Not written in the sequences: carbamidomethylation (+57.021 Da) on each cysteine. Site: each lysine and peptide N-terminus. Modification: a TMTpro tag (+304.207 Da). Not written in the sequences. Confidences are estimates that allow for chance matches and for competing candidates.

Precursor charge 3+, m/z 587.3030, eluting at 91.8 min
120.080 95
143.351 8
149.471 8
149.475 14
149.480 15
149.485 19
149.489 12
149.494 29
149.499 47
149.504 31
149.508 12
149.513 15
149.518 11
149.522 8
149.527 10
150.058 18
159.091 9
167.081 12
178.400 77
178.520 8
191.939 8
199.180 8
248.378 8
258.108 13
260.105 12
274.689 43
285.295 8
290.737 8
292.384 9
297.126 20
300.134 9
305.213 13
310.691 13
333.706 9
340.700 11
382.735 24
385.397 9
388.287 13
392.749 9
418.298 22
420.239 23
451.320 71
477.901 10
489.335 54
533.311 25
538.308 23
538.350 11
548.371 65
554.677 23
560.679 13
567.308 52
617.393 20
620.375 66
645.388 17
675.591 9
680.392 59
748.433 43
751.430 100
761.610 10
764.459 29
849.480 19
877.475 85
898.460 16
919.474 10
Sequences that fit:
- DFLAM[+15.9949]FS[+79.9663]PK - 99%
PTMs: oxidation on M5 and phosphorylation on S7
Monoisotopic mass: 1758.8913 Da
Precursor mass error: -2.3 ppm
Explained intensity: 39%
Cleavages seen: 7 of 8
From protein: Leupaxin (LPXN, O60711)
Taxon: Homo sapiens
Residues whose order the peaks leave open: F6-S7
Fragment assignments: b4+ (751.430); imm. F (120.080); y1+ (451.320); y2+ (548.371); b3+ (680.392); b2+ (567.308); y2++ (274.689); y4-H3PO4+ (764.459); y4-H3PO4++ (382.735); b1+ (420.239); y3-H3PO4+ (617.393); b5+ (898.460); cleaved tag (305.213)

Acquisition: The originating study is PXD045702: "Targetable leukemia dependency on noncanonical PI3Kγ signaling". The sample comes from Homo sapiens. Recorded for this sample: extract: phosphopeptide enrichment (Fe-NTA). Enzyme: trypsin. Acquisition details: instrument Orbitrap Fusion Lumos, fragmentation HCD.